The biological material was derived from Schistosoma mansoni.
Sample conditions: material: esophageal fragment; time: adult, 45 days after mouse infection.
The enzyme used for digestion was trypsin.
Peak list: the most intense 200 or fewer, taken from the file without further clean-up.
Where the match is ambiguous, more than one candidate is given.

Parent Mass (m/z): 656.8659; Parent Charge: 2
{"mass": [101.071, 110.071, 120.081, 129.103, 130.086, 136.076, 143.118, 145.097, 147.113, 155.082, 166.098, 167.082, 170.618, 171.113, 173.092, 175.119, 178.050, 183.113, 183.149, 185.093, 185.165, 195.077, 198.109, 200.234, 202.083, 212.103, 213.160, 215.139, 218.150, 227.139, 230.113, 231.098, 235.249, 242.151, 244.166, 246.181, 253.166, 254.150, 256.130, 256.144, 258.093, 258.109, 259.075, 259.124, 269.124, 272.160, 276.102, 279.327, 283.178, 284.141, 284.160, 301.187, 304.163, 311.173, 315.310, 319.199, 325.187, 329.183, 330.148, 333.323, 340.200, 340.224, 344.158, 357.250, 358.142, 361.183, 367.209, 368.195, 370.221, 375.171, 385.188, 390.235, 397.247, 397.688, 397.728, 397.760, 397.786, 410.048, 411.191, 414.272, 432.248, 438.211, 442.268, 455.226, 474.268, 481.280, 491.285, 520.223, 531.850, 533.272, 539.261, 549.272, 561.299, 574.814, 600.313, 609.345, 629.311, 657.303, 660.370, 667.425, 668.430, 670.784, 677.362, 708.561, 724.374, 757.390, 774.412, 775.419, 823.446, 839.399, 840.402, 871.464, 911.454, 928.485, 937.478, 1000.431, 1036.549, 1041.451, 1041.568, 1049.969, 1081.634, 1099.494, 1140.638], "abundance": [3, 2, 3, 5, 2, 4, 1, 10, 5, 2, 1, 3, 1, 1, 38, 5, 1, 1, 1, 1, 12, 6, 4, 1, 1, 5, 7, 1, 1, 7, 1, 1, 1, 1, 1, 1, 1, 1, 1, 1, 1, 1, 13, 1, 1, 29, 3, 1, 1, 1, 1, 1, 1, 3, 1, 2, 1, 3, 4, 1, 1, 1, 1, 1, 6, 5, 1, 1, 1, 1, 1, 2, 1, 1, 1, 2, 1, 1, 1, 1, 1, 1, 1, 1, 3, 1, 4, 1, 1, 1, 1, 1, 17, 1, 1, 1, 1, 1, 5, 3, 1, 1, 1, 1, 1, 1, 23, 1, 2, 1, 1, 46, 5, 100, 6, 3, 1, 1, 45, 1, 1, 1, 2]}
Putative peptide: TAVIGPNVSIGER (0.99)
Calculated monoisotopic mass: 1311.7147 Da; Mass error: +2.0 ppm; Matched intensity: 71%; Protein: Putative mannose-1-phosphate guanyltransferase (G4V8W3); Observed mass: 1311.717 Da; Residues the ladder does not order: T1-A2
Fragment matches: 143.118 -> internal-AV-CO; 145.097 -> a2; 155.082 -> b2-H2O; 171.113 -> internal-AV; 173.092 -> b2; 175.119 -> y1; 185.165 -> internal-VI-CO; 212.103 -> internal-PN; 213.160 -> internal-VI; 244.166 -> a3; 254.150 -> b3-H2O; 269.124 -> internal-GPN; 272.160 -> b3; 304.163 -> y2; 311.173 -> internal-PNV; 344.158 -> y3-NH3; 361.183 -> y3; 368.195 -> internal-GPNV; 414.272 -> a5; 442.268 -> b5; 474.268 -> y4; 561.299 -> y5; 660.370 -> y6; 757.390 -> y7-NH3; 774.412 -> y7; 775.419 -> y7 isotope; 871.464 -> y8; 911.454 -> y9-NH3; 928.485 -> y9; 1041.568 -> y10; 1140.638 -> y11